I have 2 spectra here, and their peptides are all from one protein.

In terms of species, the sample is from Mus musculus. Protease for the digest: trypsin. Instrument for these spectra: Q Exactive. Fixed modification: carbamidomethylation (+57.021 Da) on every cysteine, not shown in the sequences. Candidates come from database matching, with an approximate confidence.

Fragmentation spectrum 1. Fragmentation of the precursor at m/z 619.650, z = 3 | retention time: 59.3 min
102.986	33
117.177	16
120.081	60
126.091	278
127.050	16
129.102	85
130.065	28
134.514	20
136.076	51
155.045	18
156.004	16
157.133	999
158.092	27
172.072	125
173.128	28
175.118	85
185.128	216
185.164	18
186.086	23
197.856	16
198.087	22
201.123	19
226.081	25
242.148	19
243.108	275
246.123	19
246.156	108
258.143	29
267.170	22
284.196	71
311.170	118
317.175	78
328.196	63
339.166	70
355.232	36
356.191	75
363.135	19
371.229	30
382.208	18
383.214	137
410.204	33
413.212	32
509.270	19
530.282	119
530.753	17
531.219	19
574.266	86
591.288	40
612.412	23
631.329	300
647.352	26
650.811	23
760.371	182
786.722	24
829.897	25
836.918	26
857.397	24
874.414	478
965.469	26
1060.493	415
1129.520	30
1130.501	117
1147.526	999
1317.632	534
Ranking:
  AIGNALK(ac)SWNETFHAR | 0.99
What each peak is: immonium F (120.081) | immonium K(ac)-NH3 (126.091) | a2 (157.133) | y1-NH3 (158.092) | internal-GN (172.072) | y1 (175.118) | b2 (185.128) | internal-NA (186.086) | b3 (242.148) | internal-GNA (243.108) | y2 (246.156) | internal-K(ac)S (258.143) | internal-LK(ac) (284.196) | a4 (328.196) | b4-NH3 (339.166) | internal-ALK(ac) (355.232) | b4 (356.191) | internal-LK(ac)S (371.229) | y3 (383.214) | b5-NH3 (410.204) | y4 (530.282) | y8 2+ (530.753) | internal-WNET (531.219) | y9 2+ (574.266) | y5 (631.329) | y10-NH3 2+ (650.811) | y6 (760.371) | y14 2+ (836.918) | y7 (874.414) | y8 (1060.493) | y9-H2O (1129.520) | y9-NH3 (1130.501) | y9 (1147.526) | y10 (1317.632)

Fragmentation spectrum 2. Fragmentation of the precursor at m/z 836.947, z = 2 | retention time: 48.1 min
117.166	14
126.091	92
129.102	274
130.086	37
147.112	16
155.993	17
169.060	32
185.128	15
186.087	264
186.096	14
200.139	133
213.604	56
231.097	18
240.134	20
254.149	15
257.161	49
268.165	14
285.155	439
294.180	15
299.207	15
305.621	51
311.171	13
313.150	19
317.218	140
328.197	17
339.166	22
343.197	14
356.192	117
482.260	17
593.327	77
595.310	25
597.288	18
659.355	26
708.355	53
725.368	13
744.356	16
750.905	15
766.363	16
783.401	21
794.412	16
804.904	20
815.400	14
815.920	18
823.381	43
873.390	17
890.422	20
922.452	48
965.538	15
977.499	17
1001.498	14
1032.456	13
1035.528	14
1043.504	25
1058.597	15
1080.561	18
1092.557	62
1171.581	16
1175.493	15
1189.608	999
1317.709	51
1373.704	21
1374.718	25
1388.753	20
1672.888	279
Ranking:
  ANVAKPGLVDDFEK(ac)K | 0.99
What each peak is: immonium K(ac)-NH3 (126.091) | y1-H2O (129.102) | y1-NH3 (130.086) | y1 (147.112) | b2-NH3 (169.060) | b2 (186.087) | internal-AK (200.139) | a3 (257.161) | internal-PGL (268.165) | b3 (285.155) | y2-H2O (299.207) | b7-NH3 2+ (311.171) | y2 (317.218) | a4 (328.197) | b4-NH3 (339.166) | b4 (356.192) | internal-PGLVD (482.260) | y4 (593.327) | y10 2+ (595.310) | internal-PGLVDD (597.288) | y11 2+ (659.355) | y5 (708.355) | y6 (823.381) | y7 (922.452) | b10 (965.538) | y8 (1035.528) | b11 (1080.561) | y9 (1092.557) | y10 (1189.608) | y11 (1317.709) | precursor (1672.888)

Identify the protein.
ATP synthase peripheral stalk subunit d, mitochondrial (Atp5pd, Q9DCX2).

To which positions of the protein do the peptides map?
AIGNALKSWNETFHAR (26-41), ANVAKPGLVDDFEKK (59-73).

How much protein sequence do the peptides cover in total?
31 of 161 residues covered (19%).